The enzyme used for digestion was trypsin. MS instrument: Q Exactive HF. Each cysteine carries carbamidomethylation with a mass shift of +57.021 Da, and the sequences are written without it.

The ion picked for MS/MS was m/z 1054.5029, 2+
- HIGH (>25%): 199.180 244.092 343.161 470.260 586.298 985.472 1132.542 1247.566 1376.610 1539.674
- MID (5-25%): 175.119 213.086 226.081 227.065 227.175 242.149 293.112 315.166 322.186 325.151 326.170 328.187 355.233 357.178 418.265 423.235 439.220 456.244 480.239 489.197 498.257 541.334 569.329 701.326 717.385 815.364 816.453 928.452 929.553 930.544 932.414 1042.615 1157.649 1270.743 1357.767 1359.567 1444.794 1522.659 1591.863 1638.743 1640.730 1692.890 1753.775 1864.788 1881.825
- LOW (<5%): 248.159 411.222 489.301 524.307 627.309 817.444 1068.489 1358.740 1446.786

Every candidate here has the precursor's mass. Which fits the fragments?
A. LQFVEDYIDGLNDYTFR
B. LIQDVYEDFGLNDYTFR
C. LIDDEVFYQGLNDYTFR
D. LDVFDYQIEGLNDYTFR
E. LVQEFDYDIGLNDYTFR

Answer: B, LIQDVYEDFGLNDYTFR. Totals of matched b and y ions: 9 for A, 19 for B, 10 for C, 9 for D and 10 for E.

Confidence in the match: 0.99
Explained peaks:
y1	175.119
a2	199.180
b2	227.175
IQ internal	242.149
QD internal	244.092
YE internal	293.112
y2	322.186
QDV internal	343.161
b3	355.233
IQD internal	357.178
y3	423.235
IQDV internal	456.244
b4	470.260
a5	541.334
b5	569.329
y4	586.298
y5	701.326
y6	815.364
y7	928.452
y15-H2O 2+	932.414
y8	985.472
y9	1132.542
y10	1247.566
y11	1376.610
y12-NH3	1522.659
y12	1539.674
y13	1638.743
y14	1753.775
y15-NH3	1864.788
y15	1881.825